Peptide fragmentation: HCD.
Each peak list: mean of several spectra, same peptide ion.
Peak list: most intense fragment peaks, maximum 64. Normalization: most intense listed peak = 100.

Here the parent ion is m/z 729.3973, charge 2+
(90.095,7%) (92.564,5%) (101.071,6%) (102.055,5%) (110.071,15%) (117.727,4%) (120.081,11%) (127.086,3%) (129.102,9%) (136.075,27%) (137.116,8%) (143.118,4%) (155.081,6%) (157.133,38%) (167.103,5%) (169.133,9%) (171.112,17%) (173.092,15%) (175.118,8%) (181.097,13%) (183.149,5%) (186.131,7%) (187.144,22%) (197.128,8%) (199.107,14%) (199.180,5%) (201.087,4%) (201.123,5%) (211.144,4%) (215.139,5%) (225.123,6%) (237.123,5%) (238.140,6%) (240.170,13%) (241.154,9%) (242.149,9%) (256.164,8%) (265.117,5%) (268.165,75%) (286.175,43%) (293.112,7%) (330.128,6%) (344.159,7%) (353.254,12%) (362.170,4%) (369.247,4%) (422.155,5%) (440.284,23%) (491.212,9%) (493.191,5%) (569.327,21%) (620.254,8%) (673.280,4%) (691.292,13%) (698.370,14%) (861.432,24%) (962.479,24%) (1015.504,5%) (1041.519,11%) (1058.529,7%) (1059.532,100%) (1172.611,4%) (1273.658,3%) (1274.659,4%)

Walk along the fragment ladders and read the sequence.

The precursor at m/z 729.3973 with charge 2+ has a neutral mass of 1456.780 Da.

y series read C-terminus first; origin at water plus a proton (19.018):
y? 256.164: +237.146 = a stretch of undetermined residues
y? 369.247: +113.083 = L/I
y? 440.284: +71.037 = A
y? 569.327: +129.043 = E
y? 698.370: +129.043 = E
y? 861.432: +163.062 = Y
y? 962.479: +101.047 = T
y? 1059.532: +97.053 = P
y? 1172.611: +113.079 = L/I
From the end of the y ladder to the whole peptide (MH+): 285.18 = a stretch of undetermined residues

The b series goes from the N-terminus, and its starting value is a proton (1.007):
b? 286.175: +285.168 = a gap that fits V + W (order open)
b? 1273.658: +987.483 = a stretch of undetermined residues
Final b -> MH+ less water: 166.12 = R(+10.01)

Between the cleavages of b 1273.658 and y 256.164, by the precursor mass: 71.03 = A

Partial sequence: (285.168 Da)LPTYEEALAR(+10). Read L as L or I.

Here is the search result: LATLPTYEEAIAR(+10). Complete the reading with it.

285.168 Da is LAT, whose residues add up to 285.169.
The peptide's calculated mass is 1456.780 Da.

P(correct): 99%
Peak labels:
m/z 1059.532: y9+
m/z 268.165: b3-H2O+
m/z 286.175: b3+
m/z 157.133: a2+
m/z 136.075: imm(Y)
m/z 861.432: y7+
m/z 962.479: y8+
m/z 440.284: y4+
m/z 187.144: int(TL-CO)
m/z 569.327: y5+
m/z 171.112: int(PT-CO)
m/z 173.092: int(AT)
m/z 698.370: y6+
m/z 199.107: int(PT)
m/z 691.292: int(PTYEEA)
m/z 181.097: int(PT-H2O)
m/z 1041.519: y9-H2O+
m/z 491.212: int(PTYE)
m/z 197.128: int(TL-H2O)
m/z 620.254: int(PTYEE)
m/z 256.164: y2+
m/z 344.159: int(PTY-H2O)
m/z 293.112: int(YE)
m/z 155.081: int(AT-H2O)
m/z 330.128: int(EEA)
m/z 265.117: int(TY)
m/z 215.139: int(TL)
m/z 237.123: int(TY-CO)
m/z 183.149: int(LP-CO)
m/z 493.191: int(YEEA)
m/z 102.055: imm(E)
m/z 422.155: int(YEE)
m/z 201.087: int(EA)
m/z 1274.659: b12+ M+1
m/z 362.170: int(PTY)
m/z 369.247: y3+
m/z 1172.611: y10+
m/z 211.144: int(LP)
m/z 1273.658: b12+